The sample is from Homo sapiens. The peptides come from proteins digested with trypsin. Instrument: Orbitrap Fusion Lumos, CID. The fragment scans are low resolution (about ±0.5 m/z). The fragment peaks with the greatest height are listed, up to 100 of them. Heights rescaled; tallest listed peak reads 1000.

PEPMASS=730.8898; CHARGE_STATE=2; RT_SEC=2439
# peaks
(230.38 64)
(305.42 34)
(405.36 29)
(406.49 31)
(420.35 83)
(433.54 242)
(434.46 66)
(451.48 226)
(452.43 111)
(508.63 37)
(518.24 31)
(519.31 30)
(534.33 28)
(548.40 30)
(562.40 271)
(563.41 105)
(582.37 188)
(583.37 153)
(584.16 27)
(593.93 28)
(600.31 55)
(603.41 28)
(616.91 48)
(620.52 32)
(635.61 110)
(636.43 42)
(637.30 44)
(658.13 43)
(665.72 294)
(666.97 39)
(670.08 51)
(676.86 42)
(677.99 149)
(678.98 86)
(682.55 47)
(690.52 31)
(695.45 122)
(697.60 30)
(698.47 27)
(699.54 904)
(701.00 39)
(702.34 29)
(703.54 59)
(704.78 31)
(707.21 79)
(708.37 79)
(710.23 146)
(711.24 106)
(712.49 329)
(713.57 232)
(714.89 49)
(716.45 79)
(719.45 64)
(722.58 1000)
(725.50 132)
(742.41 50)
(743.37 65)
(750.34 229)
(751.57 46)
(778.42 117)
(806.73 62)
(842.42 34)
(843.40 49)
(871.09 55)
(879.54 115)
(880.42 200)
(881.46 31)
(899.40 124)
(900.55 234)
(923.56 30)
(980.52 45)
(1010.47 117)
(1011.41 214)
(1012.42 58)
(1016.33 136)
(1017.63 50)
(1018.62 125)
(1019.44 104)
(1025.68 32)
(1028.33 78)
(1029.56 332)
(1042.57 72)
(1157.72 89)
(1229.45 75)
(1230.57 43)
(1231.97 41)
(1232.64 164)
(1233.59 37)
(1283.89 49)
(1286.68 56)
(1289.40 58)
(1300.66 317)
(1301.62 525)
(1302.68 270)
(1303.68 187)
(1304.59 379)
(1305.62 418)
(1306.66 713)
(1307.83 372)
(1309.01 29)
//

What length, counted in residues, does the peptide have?
7 amino acid residues.

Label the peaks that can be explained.
y1 +K[TMTpro] = 451.48 | y2 +M = 582.37 | y4 +ME = 842.42 | y5 +G = 899.40 | b1 +[TMTpro]-Q = 433.54 | b2 +E = 562.40 | b4 +GM = 750.34 | b5 +E = 879.54 | b6 +M = 1010.47 | a1 = 405.36 | a2 = 534.33 | b2 M+1 = 563.41

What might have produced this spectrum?
[TMTpro]-QEGMEMK[TMTpro]
Posterior probability: 98%